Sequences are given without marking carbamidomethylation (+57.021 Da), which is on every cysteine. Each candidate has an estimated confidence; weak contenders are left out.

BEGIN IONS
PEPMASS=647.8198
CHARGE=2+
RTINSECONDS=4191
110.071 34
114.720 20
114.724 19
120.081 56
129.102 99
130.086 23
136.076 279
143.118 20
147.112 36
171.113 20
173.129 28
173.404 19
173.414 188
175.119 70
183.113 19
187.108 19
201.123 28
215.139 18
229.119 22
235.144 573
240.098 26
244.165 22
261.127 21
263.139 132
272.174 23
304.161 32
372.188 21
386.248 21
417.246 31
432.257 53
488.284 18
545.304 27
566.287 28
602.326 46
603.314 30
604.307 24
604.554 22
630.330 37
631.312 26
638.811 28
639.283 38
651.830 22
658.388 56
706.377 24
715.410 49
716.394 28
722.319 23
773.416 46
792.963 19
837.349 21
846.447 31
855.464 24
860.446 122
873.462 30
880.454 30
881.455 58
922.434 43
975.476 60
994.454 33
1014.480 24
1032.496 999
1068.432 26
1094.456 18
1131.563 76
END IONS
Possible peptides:
1) YVGDSDLQLER	confident, 99%
Error: +3.8 ppm; Bonds covered: 10 of 10; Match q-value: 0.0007; Protein: Tubulin beta-3 chain (TUBB3, Q13509); Protein's organism: Homo sapiens; Measured neutral mass: 1293.625 Da; Termini: one end was not made by the enzyme
Peak annotations: 136.076 = imm(Y), 175.119 = y1, 201.123 = DL-28 internal, 229.119 = DL internal, 235.144 = a2, 263.139 = b2, 304.161 = y2, 417.246 = y3, 545.304 = y4, 566.287 = y10^2+, 638.811 = precursor-18^2+, 658.388 = y5, 773.416 = y6, 860.446 = y7, 975.476 = y8, 1014.480 = y9-18, 1032.496 = y9, 1131.563 = y10

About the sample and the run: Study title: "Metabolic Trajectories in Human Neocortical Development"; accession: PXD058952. Taxon: Homo sapiens. Protein cleavage by trypsin. Run on Orbitrap Fusion, fragmented with HCD.